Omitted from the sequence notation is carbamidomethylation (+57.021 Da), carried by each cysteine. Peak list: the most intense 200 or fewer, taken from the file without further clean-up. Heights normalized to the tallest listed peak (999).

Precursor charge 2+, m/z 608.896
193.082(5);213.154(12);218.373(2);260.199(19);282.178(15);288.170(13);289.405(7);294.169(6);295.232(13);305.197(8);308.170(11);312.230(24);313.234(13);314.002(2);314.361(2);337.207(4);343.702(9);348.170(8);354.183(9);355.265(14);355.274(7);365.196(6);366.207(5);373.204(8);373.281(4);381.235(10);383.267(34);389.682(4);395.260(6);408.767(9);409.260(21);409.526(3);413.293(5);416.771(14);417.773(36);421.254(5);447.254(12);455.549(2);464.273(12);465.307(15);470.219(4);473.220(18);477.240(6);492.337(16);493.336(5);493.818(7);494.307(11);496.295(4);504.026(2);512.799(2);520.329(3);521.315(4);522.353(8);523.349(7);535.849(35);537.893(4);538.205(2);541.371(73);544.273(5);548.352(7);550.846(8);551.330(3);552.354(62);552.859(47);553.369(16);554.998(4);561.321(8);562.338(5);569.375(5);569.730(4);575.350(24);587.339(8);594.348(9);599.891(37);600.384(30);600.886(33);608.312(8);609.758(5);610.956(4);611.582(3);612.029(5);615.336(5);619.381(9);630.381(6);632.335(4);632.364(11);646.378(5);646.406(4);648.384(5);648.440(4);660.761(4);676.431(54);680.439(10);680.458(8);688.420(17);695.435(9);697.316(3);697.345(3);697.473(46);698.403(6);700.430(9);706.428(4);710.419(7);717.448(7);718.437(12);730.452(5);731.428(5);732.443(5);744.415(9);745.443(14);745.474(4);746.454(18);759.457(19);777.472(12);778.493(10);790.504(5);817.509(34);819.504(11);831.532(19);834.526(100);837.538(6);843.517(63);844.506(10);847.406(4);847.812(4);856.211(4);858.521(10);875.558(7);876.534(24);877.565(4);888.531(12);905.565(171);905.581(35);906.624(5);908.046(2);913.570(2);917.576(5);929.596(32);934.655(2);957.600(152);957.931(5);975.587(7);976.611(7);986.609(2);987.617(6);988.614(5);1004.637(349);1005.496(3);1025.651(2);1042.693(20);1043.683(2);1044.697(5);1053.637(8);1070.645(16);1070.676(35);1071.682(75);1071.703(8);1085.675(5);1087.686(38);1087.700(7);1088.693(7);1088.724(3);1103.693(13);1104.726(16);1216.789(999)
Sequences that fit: {"IVVAHRPALLK": "99%"}
Theoretical neutral mass: 1215.7816 Da | Bond coverage: 9 of 10 | Protein: Type I secretion protein CdzA, transmembrane ATPase/peptidase (cdzA, A0A0H3C646) | Protein's organism: Caulobacter vibrioides | Precursor neutral mass: 1215.777 Da
Ions assigned:
260.199: y2
294.169: int HR
308.170: int VAH
312.230: b3
373.281: y3
383.267: b4
409.260: y7-NH3^2
417.773: y7^2
464.273: int VAHR
494.307: y9-NH3^2
520.329: b5
535.849: b10^2
541.371: y5
552.354: y10^2
552.859: y10^2 isotope
599.891: precursor-H2O^2
600.384: precursor-NH3^2
600.886: precursor-NH3^2 isotope
676.431: b6
680.439: y6-NH3
697.473: y6
817.509: y7-NH3
834.526: y7
844.506: b8
888.531: y8-NH3
905.565: y8
957.600: b9
987.617: y9-NH3
988.614: y9-NH3 isotope
1004.637: y9
1042.693: a10
1053.637: b10-NH3
1070.676: b10
1103.693: y10
1216.789: precursor

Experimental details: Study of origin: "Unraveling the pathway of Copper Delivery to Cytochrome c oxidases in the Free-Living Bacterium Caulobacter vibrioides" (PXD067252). Species: Caulobacter vibrioides NA1000. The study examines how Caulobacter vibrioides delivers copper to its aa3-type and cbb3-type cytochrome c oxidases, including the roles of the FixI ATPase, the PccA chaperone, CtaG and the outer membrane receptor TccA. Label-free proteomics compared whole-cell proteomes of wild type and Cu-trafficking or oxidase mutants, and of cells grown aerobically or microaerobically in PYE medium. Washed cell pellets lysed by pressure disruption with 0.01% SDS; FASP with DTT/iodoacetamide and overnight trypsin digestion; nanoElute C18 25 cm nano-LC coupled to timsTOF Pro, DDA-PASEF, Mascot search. Sample conditions: strain: NA1000; material: whole cells. The digestion used trypsin. Recorded on timsTOF Pro.